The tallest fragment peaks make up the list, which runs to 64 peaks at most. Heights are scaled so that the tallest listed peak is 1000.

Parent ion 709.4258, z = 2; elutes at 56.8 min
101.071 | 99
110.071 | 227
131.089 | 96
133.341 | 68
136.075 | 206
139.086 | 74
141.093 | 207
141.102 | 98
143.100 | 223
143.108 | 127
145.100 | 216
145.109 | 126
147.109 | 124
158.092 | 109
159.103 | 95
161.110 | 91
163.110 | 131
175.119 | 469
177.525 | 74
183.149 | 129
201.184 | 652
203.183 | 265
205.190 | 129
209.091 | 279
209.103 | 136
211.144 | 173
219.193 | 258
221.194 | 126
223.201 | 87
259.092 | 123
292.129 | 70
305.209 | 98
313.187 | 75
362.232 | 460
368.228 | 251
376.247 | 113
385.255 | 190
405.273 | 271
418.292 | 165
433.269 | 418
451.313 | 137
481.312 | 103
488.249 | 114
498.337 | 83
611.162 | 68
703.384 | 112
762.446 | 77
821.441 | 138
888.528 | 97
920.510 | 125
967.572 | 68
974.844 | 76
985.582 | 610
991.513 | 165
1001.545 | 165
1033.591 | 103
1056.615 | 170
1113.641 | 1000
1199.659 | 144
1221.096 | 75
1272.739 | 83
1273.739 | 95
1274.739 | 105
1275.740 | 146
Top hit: [+304.2054]-GAPSGFVLPIR [secure]
Modifications: an iTRAQ 8-plex tag on the N-terminus
Calculated monoisotopic mass: 1416.8396 Da
Mass error: -1.8 ppm
Share of listed intensity explained: 35%
Backbone bonds with an ion: 7 of 10
Residues the ladder does not order: S4-F6, P9-I10
Fragment ions: [(158.092, "y1-NH3"), (175.119, "y1"), (292.129, "int(SGF)"), (305.209, "tag ion"), (362.232, "b1"), (368.228, "y3-NH3"), (385.255, "y3"), (405.273, "a2"), (433.269, "b2"), (481.312, "y4-NH3"), (488.249, "int(PSGFV)"), (498.337, "y4"), (821.441, "b6"), (888.528, "y8"), (920.510, "b7"), (967.572, "y9-H2O"), (985.582, "y9"), (1033.591, "b8"), (1056.615, "y10")]

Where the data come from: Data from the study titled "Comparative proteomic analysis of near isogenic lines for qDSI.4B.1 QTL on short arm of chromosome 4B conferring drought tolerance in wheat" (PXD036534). This sample is of Triticum aestivum origin. Near-isogenic wheat lines differing at the drought tolerance QTL qDSI.4B.1 on chromosome 4BS (tolerant versus susceptible isolines) were grown under well-watered or drought stress conditions, and flag leaves were sampled 7 days after anthesis. Leaf proteomes were compared by iTRAQ 8-plex labelling to find proteins behind the tolerance, with three biological replicates. Conditions of this sample: strain: near-isogenic line pair qDSI.4B.1-8; material: flag leaf; time: 7 days after anthesis; fraction: 8. The protease here was trypsin. The peptides were measured on Q Exactive HF.